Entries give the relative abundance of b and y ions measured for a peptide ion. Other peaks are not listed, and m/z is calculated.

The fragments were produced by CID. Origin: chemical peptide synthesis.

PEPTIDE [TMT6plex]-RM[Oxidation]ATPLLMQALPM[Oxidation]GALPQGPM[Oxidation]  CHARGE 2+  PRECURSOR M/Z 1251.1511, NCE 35
m/z:545.239 I:67 label:y5; m/z:658.323 I:12 label:y6
m/z:705.392 I:12 label:b4; m/z:858.464 I:4 label:b13(2+)
m/z:915.528 I:8 label:b6; m/z:922.493 I:4 label:b15(2+)
m/z:933.417 I:4 label:y9; m/z:979.035 I:8 label:b16(2+)
m/z:1027.562 I:12 label:b17(2+); m/z:1028.612 I:12 label:b7
m/z:1030.470 I:54 label:y10; m/z:1091.591 I:25 label:b18(2+)
m/z:1120.102 I:33 label:b19(2+); m/z:1143.554 I:8 label:y11
m/z:1159.653 I:25 label:b8; m/z:1168.628 I:17 label:b20(2+)
m/z:1214.591 I:4 label:y12; m/z:1287.711 I:12 label:b9
m/z:1358.749 I:8 label:b10; m/z:1471.833 I:100 label:b11
m/z:1473.690 I:8 label:y14; m/z:1715.921 I:4 label:b13
m/z:1843.979 I:8 label:b15; m/z:1957.063 I:42 label:b16

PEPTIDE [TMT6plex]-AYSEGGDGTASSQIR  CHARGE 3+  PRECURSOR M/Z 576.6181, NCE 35
m/z:175.119 I:8 label:y1; m/z:288.203 I:19 label:y2
m/z:331.185 I:3 label:y6(2+); m/z:381.709 I:5 label:y7(2+)
m/z:410.220 I:5 label:y8(2+); m/z:416.262 I:16 label:y3
m/z:464.271 I:38 label:b2; m/z:467.733 I:8 label:y9(2+)
m/z:496.244 I:19 label:y10(2+); m/z:503.294 I:54 label:y4
m/z:524.755 I:32 label:y11(2+); m/z:551.303 I:19 label:b3
m/z:589.276 I:3 label:y12(2+); m/z:590.326 I:95 label:y5
m/z:632.792 I:14 label:y13(2+); m/z:661.363 I:100 label:y6
m/z:680.345 I:35 label:b4; m/z:714.323 I:3 label:y14(2+)
m/z:737.367 I:19 label:b5; m/z:762.410 I:32 label:y7
m/z:794.388 I:5 label:b6; m/z:819.432 I:43 label:y8
m/z:909.415 I:5 label:b7; m/z:934.459 I:5 label:y9
m/z:991.480 I:5 label:y10; m/z:1048.502 I:5 label:y11

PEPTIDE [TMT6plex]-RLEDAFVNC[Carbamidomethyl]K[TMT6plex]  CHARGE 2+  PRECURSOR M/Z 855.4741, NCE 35
m/z:376.276 I:5 label:y1; m/z:386.271 I:5 label:b1
m/z:499.355 I:2 label:b2; m/z:536.306 I:5 label:y2
m/z:628.398 I:13 label:b3; m/z:650.349 I:11 label:y3
m/z:667.840 I:2 label:b9(2+); m/z:743.425 I:100 label:b4
m/z:749.418 I:8 label:y4; m/z:814.462 I:7 label:b5
m/z:896.486 I:4 label:y5; m/z:961.530 I:3 label:b6
m/z:967.523 I:98 label:y6; m/z:1060.599 I:5 label:b7
m/z:1082.550 I:13 label:y7; m/z:1174.642 I:4 label:b8
m/z:1211.593 I:3 label:y8; m/z:1324.677 I:7 label:y9
m/z:1334.672 I:2 label:b9

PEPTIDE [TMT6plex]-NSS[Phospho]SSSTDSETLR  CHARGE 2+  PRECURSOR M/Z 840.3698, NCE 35
m/z:288.203 I:5 label:y2; m/z:344.213 I:10 label:b1
m/z:360.680 I:1 label:y6(2+); m/z:389.251 I:10 label:y3
m/z:411.204 I:1 label:y7(2+); m/z:431.245 I:9 label:b2
m/z:454.720 I:2 label:y8(2+); m/z:498.236 I:4 label:y9(2+)
m/z:518.293 I:7 label:y4; m/z:541.752 I:4 label:y10(2+)
m/z:598.244 I:5 label:b3; m/z:605.325 I:100 label:y5
m/z:625.251 I:2 label:y11(2+); m/z:668.767 I:7 label:y12(2+)
m/z:685.276 I:7 label:b4; m/z:720.352 I:19 label:y6
m/z:772.308 I:7 label:b5; m/z:821.400 I:10 label:y7
m/z:859.340 I:2 label:b6; m/z:908.432 I:9 label:y8
m/z:960.387 I:7 label:b7; m/z:995.464 I:20 label:y9
m/z:1075.414 I:35 label:b8; m/z:1082.496 I:48 label:y10
m/z:1162.446 I:3 label:b9; m/z:1249.494 I:3 label:y11
m/z:1291.489 I:4 label:b10; m/z:1336.526 I:3 label:y12
m/z:1505.621 I:10 label:b12

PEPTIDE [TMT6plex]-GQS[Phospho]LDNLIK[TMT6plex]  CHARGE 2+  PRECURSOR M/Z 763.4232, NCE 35
m/z:287.192 I:3 label:b1; m/z:376.276 I:44 label:y1
m/z:415.250 I:6 label:b2; m/z:416.260 I:2 label:y5(2+)
m/z:489.360 I:16 label:y2; m/z:582.249 I:2 label:b3
m/z:602.444 I:7 label:y3; m/z:695.333 I:2 label:b4
m/z:716.487 I:100 label:y4; m/z:810.360 I:32 label:b5
m/z:831.514 I:19 label:y5; m/z:924.403 I:4 label:b6
m/z:944.598 I:31 label:y6; m/z:1037.487 I:8 label:b7
m/z:1111.596 I:3 label:y7; m/z:1150.571 I:23 label:b8

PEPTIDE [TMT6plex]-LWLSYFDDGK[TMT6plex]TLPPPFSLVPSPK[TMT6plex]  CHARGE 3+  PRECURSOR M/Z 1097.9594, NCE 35
m/z:376.276 I:4 label:y1; m/z:473.328 I:15 label:y2
m/z:529.334 I:3 label:b2; m/z:560.361 I:3 label:y3
m/z:642.418 I:3 label:b3; m/z:649.390 I:5 label:y10(2+)
m/z:657.413 I:39 label:y4; m/z:697.916 I:25 label:y11(2+)
m/z:754.458 I:2 label:y12(2+); m/z:756.482 I:8 label:y5
m/z:842.461 I:4 label:b10(2+); m/z:869.566 I:3 label:y6
m/z:892.985 I:12 label:b11(2+); m/z:949.527 I:66 label:b12(2+)
m/z:956.598 I:4 label:y7; m/z:983.611 I:4 label:y14(2+)
m/z:998.053 I:11 label:b13(2+); m/z:1012.121 I:13 label:y15(2+)
m/z:1039.581 I:5 label:b6; m/z:1046.580 I:4 label:b14(2+)
m/z:1069.635 I:100 label:y16(2+); m/z:1127.148 I:2 label:y17(2+)
m/z:1154.608 I:6 label:b7; m/z:1168.640 I:4 label:b16(2+)
m/z:1200.719 I:6 label:y9; m/z:1212.156 I:3 label:b17(2+)
m/z:1268.698 I:12 label:b18(2+); m/z:1269.635 I:18 label:b8
m/z:1282.214 I:1 label:y19(2+); m/z:1297.772 I:7 label:y10
m/z:1318.232 I:43 label:b19(2+); m/z:1325.730 I:6 label:y20(2+)
m/z:1326.657 I:2 label:b9; m/z:1366.759 I:2 label:b20(2+)
m/z:1382.272 I:3 label:y21(2+); m/z:1394.824 I:39 label:y11
m/z:1410.275 I:3 label:b21(2+); m/z:1475.312 I:6 label:y22(2+)
m/z:1507.909 I:1 label:y12; m/z:1608.956 I:3 label:y13
m/z:1784.962 I:2 label:b11; m/z:1898.046 I:26 label:b12

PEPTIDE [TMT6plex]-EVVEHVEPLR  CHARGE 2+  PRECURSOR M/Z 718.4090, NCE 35
m/z:359.213 I:18 label:b1; m/z:385.256 I:30 label:y3
m/z:412.229 I:8 label:b5(2+); m/z:458.281 I:16 label:b2
m/z:489.772 I:1 label:y8(2+); m/z:514.298 I:6 label:y4
m/z:526.285 I:8 label:b7(2+); m/z:539.306 I:2 label:y9(2+)
m/z:557.350 I:16 label:b3; m/z:574.811 I:5 label:b8(2+)
m/z:613.367 I:7 label:y5; m/z:631.353 I:5 label:b9(2+)
m/z:686.392 I:100 label:b4; m/z:750.426 I:36 label:y6
m/z:823.451 I:18 label:b5; m/z:879.468 I:13 label:y7
m/z:922.520 I:16 label:b6; m/z:978.537 I:19 label:y8
m/z:1051.562 I:47 label:b7; m/z:1077.605 I:19 label:y9
m/z:1148.615 I:1 label:b8; m/z:1261.699 I:6 label:b9

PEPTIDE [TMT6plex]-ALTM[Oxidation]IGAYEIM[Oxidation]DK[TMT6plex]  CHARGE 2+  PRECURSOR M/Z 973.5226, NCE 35
m/z:301.207 I:11 label:b1; m/z:376.276 I:100 label:y1
m/z:414.291 I:20 label:b2; m/z:491.303 I:11 label:y2
m/z:515.339 I:26 label:b3; m/z:586.297 I:3 label:y8(2+)
m/z:638.338 I:14 label:y3; m/z:642.839 I:6 label:y9(2+)
m/z:662.374 I:29 label:b4; m/z:716.357 I:6 label:y10(2+)
m/z:751.422 I:20 label:y4; m/z:775.459 I:46 label:b5
m/z:823.423 I:6 label:y12(2+); m/z:832.480 I:17 label:b6
m/z:880.465 I:17 label:y5; m/z:903.517 I:20 label:b7
m/z:1043.528 I:20 label:y6; m/z:1066.580 I:17 label:b8
m/z:1114.565 I:11 label:y7; m/z:1171.587 I:54 label:y8
m/z:1195.623 I:23 label:b9; m/z:1284.671 I:17 label:y9
m/z:1308.707 I:17 label:b10; m/z:1431.706 I:11 label:y10
m/z:1455.742 I:3 label:b11; m/z:1532.754 I:14 label:y11
m/z:1570.769 I:54 label:b12; m/z:1645.838 I:6 label:y12

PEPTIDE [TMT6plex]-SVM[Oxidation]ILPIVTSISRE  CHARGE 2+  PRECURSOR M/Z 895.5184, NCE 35
m/z:304.162 I:1 label:y2; m/z:317.202 I:11 label:b1
m/z:391.194 I:3 label:y3; m/z:416.271 I:20 label:b2
m/z:501.285 I:1 label:y9(2+); m/z:504.278 I:4 label:y4
m/z:557.827 I:3 label:y10(2+); m/z:563.306 I:14 label:b3
m/z:591.310 I:9 label:y5; m/z:614.369 I:5 label:y11(2+)
m/z:676.390 I:24 label:b4; m/z:687.887 I:2 label:y12(2+)
m/z:692.357 I:12 label:y6; m/z:737.421 I:13 label:y13(2+)
m/z:789.474 I:57 label:b5; m/z:791.426 I:12 label:y7
m/z:821.992 I:79 label:b13(2+); m/z:904.510 I:4 label:y8
m/z:999.611 I:11 label:b7; m/z:1001.563 I:100 label:y9
m/z:1098.679 I:10 label:b8; m/z:1114.647 I:38 label:y10
m/z:1199.727 I:5 label:b9; m/z:1227.731 I:20 label:y11
m/z:1286.759 I:2 label:b10; m/z:1374.766 I:12 label:y12
m/z:1399.843 I:1 label:b11; m/z:1473.834 I:6 label:y13
m/z:1486.875 I:2 label:b12

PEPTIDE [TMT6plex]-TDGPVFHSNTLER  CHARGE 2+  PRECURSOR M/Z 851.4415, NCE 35
m/z:304.162 I:2 label:y2; m/z:331.218 I:8 label:b1
m/z:417.246 I:1 label:y3; m/z:428.717 I:2 label:y7(2+)
m/z:446.245 I:100 label:b2; m/z:492.261 I:3 label:b7(2+)
m/z:503.266 I:10 label:b3; m/z:518.293 I:3 label:y4
m/z:535.777 I:1 label:b8(2+); m/z:600.319 I:2 label:b4
m/z:628.823 I:4 label:y11(2+); m/z:632.336 I:3 label:y5
m/z:643.322 I:5 label:b10(2+); m/z:686.336 I:3 label:y12(2+)
m/z:699.387 I:17 label:b5; m/z:699.864 I:18 label:b11(2+)
m/z:719.368 I:11 label:y6; m/z:764.386 I:12 label:b12(2+)
m/z:856.427 I:2 label:y7; m/z:983.515 I:5 label:b7
m/z:1003.496 I:11 label:y8; m/z:1070.547 I:2 label:b8
m/z:1102.564 I:1 label:y9; m/z:1184.590 I:1 label:b9
m/z:1199.617 I:5 label:y10; m/z:1256.638 I:33 label:y11
m/z:1371.665 I:3 label:y12; m/z:1527.764 I:4 label:b12

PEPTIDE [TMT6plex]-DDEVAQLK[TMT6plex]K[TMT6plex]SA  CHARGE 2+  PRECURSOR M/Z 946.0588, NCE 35
m/z:345.197 I:16 label:b1; m/z:460.224 I:37 label:b2
m/z:502.847 I:2 label:y5(2+); m/z:534.345 I:14 label:y3
m/z:566.876 I:8 label:y6(2+); m/z:589.267 I:30 label:b3
m/z:602.395 I:9 label:y7(2+); m/z:651.929 I:15 label:y8(2+)
m/z:679.390 I:9 label:b8(2+); m/z:688.335 I:25 label:b4
m/z:716.450 I:59 label:y9(2+); m/z:759.372 I:20 label:b5
m/z:773.964 I:100 label:y10(2+); m/z:858.019 I:55 label:b9(2+)
m/z:887.431 I:46 label:b6; m/z:891.603 I:34 label:y4
m/z:901.535 I:52 label:b10(2+); m/z:1000.515 I:15 label:b7
m/z:1004.687 I:24 label:y5; m/z:1132.745 I:19 label:y6
m/z:1203.782 I:38 label:y7; m/z:1302.851 I:17 label:y8
m/z:1357.773 I:13 label:b8; m/z:1431.894 I:24 label:y9
m/z:1546.921 I:13 label:y10; m/z:1715.031 I:1 label:b9